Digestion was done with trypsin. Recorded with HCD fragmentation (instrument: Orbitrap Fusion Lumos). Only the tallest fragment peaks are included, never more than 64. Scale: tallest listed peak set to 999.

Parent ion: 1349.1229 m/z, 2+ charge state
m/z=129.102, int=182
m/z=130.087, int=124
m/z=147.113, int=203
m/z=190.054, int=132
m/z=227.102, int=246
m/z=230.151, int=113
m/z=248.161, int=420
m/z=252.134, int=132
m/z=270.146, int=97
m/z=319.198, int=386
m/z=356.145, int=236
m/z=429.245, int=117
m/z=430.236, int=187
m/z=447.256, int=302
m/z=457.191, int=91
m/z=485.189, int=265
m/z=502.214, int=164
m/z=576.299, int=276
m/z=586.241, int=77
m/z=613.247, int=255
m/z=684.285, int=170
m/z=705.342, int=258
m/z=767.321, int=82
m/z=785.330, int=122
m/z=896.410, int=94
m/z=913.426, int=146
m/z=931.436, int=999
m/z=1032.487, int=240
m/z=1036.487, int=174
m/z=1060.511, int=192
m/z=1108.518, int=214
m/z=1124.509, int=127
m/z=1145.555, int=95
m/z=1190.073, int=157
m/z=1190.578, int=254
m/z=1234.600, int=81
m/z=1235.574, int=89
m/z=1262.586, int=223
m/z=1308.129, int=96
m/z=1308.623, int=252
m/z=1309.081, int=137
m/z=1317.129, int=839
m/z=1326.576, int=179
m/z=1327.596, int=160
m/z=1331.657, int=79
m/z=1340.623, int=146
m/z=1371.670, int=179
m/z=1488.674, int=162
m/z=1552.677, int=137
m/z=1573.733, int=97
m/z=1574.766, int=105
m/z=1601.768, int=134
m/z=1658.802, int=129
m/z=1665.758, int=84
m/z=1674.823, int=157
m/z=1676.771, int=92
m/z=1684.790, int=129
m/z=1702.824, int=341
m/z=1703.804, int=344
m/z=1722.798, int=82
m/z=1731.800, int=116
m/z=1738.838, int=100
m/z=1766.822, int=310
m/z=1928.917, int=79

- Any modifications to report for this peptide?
  Reportable modification: yes; acetylation on the N-terminus and oxidation on M1.

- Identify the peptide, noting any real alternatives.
    [Acetyl]-M[Oxidation]EPATAPRPDMAPELTPEEEQATK (0.98)

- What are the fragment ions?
  129.102 = y1-18; 130.087 = y1-17; 147.113 = y1; 190.054 = b1; 227.102 = internal-EP; 230.151 = y2-18; 248.161 = y2; 252.134 = internal-PAT-18; 270.146 = internal-PAT; 319.198 = y3; 356.145 = internal-PEE; 429.245 = y4-18; 430.236 = y4-17; 447.256 = y4; 457.191 = internal-TPEE; 485.189 = internal-PEEE; 576.299 = y5; 613.247 = internal-PEEEQ; 684.285 = internal-PEEEQA; 705.342 = y6; 913.426 = y8-18; 931.436 = y8; 1032.487 = y9; 1060.511 = b10-64; 1124.509 = b10; 1190.073 = y22(2+); 1190.578 = y22(2+) iso1; 1262.586 = b12-64; 1317.129 = precursor-64(2+); 1326.576 = b12; 1340.623 = precursor-17(2+); 1371.670 = y12; 1488.674 = b14-64; 1552.677 = b14; 1573.733 = y14; 1601.768 = b15-64; 1665.758 = b15; 1766.822 = b16; 1928.917 = b18-64

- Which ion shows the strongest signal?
  The peak at m/z 931.436 is y8: the last 8 residues (PEEEQATK), charge 1+.